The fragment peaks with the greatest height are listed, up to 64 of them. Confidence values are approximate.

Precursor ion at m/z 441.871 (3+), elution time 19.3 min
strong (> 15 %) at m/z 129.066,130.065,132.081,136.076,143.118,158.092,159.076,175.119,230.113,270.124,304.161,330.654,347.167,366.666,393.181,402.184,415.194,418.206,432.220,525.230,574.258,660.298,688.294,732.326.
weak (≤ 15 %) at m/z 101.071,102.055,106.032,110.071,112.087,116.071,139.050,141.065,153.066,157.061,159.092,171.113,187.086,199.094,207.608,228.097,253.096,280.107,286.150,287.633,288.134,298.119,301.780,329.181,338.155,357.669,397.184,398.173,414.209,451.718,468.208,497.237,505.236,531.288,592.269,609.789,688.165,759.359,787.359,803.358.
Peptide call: no reliable match
Observed mass: 1322.591 Da

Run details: The sample analysed here came from Arabidopsis thaliana. Proteins were proteolysed with trypsin. Instrument and fragmentation method: Q Exactive HF-X, HCD.